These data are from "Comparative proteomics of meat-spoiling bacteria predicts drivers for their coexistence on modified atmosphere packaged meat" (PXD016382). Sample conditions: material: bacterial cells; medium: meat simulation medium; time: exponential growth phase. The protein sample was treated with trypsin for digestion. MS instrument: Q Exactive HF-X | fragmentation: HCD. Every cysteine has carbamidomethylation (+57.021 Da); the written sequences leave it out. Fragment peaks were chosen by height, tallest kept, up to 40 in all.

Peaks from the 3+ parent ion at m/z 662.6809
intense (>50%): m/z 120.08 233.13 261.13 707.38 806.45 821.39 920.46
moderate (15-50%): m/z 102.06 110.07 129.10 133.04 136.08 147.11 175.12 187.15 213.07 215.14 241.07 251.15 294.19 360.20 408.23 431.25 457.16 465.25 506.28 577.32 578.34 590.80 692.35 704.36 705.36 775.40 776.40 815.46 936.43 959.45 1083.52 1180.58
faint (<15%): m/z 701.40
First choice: HLDVIEVPYVEDATMVR
ID confidence: 99%
Chemical formula: C88H140N22O28S
Theoretical neutral mass: 1984.9928 Da
Precursor mass error: +14.1 ppm
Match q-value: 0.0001
Observed mass: 1985.021 Da
Order not fixed by the main ion series: H1-L2, D3-V4, T14-V16
Peak identities: y1 at 175.12; y4 at 506.28; y5 at 577.32; y6 at 692.35; y7 at 821.39; y8 at 920.46; y9 at 1083.52; y10 at 1180.58; y10++ at 590.80; b2 at 251.15; b4 at 465.25; b4++ at 233.13; b5 at 578.34; b6 at 707.38; b7 at 806.45; b12++ at 705.36; internal-PY at 261.13; internal-VPY at 360.20; immonium E at 102.06; immonium H at 110.07; immonium Y at 136.08